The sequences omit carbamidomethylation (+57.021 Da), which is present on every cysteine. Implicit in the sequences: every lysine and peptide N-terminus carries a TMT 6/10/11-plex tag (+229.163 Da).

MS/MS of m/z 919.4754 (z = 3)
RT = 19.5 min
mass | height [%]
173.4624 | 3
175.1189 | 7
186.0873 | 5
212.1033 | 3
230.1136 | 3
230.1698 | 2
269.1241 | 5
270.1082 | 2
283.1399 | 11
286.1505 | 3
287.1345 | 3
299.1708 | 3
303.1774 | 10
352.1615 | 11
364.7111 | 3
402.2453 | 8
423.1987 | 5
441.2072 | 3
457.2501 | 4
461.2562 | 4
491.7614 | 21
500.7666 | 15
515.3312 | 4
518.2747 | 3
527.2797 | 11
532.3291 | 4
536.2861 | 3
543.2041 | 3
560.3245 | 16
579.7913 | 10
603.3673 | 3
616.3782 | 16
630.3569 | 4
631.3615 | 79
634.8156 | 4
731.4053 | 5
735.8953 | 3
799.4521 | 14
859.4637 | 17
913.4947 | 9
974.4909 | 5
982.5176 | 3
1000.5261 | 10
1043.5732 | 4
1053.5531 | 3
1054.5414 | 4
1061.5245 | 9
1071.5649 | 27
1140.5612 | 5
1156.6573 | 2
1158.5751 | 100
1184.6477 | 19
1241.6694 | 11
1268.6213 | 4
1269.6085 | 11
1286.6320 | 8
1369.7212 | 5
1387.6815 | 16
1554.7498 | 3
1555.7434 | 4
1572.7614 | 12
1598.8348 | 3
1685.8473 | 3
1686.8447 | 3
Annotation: 175.1189 is y1, 303.1774 is y2, 402.2453 is y3, 515.3312 is y4, 616.3782 is y5, 731.4053 is y6, 859.4637 is y7, 974.4909 is y8, 1061.5245 is y9, 1158.5751 is y10, 579.7913 is y10++, 1286.6320 is y11, 1387.6815 is y12, 1572.7614 is y14, 1685.8473 is y15, 461.2562 is b3, 560.3245 is b4, 631.3615 is b5, 799.4521 is b7, 913.4947 is b8, 1000.5261 is b9, 1071.5649 is b10, 1184.6477 is b11, 1241.6694 is b12, 1369.7212 is b13, 1598.8348 is b15, 286.1505 is y2-NH3, 1140.5612 is y10-H2O, 1268.6213 is y11-H2O, 1269.6085 is y11-NH3, 634.8156 is y11-H2O++, 1554.7498 is y14-H2O, 1555.7434 is y14-NH3, 982.5176 is b9-H2O, 1053.5531 is b10-H2O, 1054.5414 is b10-NH3, 532.3291 is a4, 603.3673 is a5, 1043.5732 is a10, 1156.6573 is a11, 186.0873 is int. AN, 212.1033 is int. QT-H2O, 230.1136 is int. QT, 269.1241 is int. GQT-H2O, 283.1399 is int. PAN, 287.1345 is int. GQT, 299.1708 is int. LGQ, 441.2072 is int. PANSA, 543.2041 is int. PSDQD, 230.1698 is tag ion, 1686.8447 is y15 iso1
Rank 1: SGSVAPANSALGQTQPSDQDTLVQR
Probability correct: 0.99
Mods: only the fixed ones; Elemental formula: C111[13C]4H191N34[15N]O43; Monoisotopic mass: 2755.3940 Da; Intensity explained: 86%; Bonds covered: 21 of 24; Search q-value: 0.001; Protein's organism: Homo sapiens; Measured neutral mass: 2755.404 Da; Residues the ladder does not order: S1-S3, P6-A7

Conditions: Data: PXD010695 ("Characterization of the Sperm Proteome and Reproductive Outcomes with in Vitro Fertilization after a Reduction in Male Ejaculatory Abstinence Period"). In terms of species, the sample is from Homo sapiens. Sample conditions: material: sperm from semen; clinical group: normal. The digesting enzyme was trypsin. The fragmentation method was HCD, and the measurements were made on Orbitrap Fusion.